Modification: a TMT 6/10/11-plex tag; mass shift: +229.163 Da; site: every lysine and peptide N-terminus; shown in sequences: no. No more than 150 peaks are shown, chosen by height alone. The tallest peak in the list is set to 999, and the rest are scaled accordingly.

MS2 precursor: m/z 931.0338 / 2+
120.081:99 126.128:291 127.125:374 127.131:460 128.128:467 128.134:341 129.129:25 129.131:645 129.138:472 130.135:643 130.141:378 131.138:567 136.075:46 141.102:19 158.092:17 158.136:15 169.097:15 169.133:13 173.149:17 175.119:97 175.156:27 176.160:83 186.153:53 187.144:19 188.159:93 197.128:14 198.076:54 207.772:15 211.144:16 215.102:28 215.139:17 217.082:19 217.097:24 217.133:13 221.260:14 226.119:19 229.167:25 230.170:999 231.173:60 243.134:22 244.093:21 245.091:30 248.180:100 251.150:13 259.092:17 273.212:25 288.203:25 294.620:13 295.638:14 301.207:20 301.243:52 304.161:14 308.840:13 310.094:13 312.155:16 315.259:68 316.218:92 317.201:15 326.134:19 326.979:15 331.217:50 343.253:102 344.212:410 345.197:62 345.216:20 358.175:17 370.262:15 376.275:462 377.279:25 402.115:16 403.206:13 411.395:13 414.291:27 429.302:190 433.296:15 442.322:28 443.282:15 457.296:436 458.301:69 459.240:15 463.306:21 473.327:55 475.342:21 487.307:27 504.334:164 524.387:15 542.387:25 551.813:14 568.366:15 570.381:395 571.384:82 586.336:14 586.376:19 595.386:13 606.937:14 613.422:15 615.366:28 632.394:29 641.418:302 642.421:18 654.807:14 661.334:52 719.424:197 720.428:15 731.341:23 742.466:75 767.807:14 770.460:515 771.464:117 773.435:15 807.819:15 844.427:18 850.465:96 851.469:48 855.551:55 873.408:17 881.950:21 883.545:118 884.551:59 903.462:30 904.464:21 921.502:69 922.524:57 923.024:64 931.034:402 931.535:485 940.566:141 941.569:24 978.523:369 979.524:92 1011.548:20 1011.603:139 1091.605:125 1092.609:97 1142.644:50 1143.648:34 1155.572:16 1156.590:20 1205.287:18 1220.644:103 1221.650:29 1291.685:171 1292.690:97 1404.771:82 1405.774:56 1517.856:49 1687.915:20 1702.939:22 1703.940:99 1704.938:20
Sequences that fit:
- NLLAEIGAMSQQK - 99%
Molecular formula: C75[13C]8H143N19[15N]2O24S
Monoisotopic mass: 1860.0545 Da
From protein: FI01422p (Spn43Ab, A1Z6V5)
Organism: Drosophila melanogaster
Measured neutral mass: 1860.053 Da
Order not shown by the fragments: none
Assignments: 230.170 whole tag | 129.131 tag reporter | 130.135 tag reporter | 131.138 tag reporter | 770.460 b5 | 931.535 precursor++ isotope | 129.138 tag reporter | 128.128 tag reporter | 376.275 y1 | 127.131 tag reporter | 457.296 b2 | 344.212 b1 | 931.034 precursor++ | 570.381 b3 | 130.141 tag reporter | 127.125 tag reporter | 978.523 y7 | 128.134 tag reporter | 641.418 b4 | 126.128 tag reporter | 719.424 y4 | 429.302 a2 | 1291.685 y10 | 504.334 y2 | 940.566 b7 | 1011.603 b8 | 1091.605 y8 | 883.545 b6 | 771.464 b5 isotope | 1220.644 y9 | 1092.609 y8 isotope | 1292.690 y10 isotope | 850.465 y5 | 316.218 a1 | 979.524 y7 isotope | 1404.771 y11 | 571.384 b3 isotope | 742.466 a5 | 921.502 y6 | 458.301 b2 isotope | 923.024 precursor-NH3++ isotope | 231.173 whole tag isotope | 884.551 b6 isotope | 922.524 precursor-NH3++ | 1405.774 y11 isotope | 855.551 a6 | 1142.644 b9 | 1517.856 y12 | 851.469 y5 isotope | 1143.648 b9 isotope | 1221.650 y9 isotope | 632.394 y3 | 615.366 y3-NH3 | 487.307 y2-NH3 | 377.279 y1 isotope | 129.129 tag reporter | 542.387 a3 | 941.569 b7 isotope | 243.134 EI internal | 345.216 b1 isotope | 642.421 b4 isotope | 215.139 EI-CO internal | 720.428 y4 isotope | 613.422 a4

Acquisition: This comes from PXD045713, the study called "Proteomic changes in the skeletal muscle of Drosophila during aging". This one is from Drosophila melanogaster. Experimental condition: run type: fraction series; strain: w1118; material: thorax (skeletal muscle), male; mixed conditions: age 1 week and 8 weeks; fraction: 10. Cleavage enzyme: trypsin. Fragmentation was carried out by HCD, with Orbitrap Fusion as the instrument.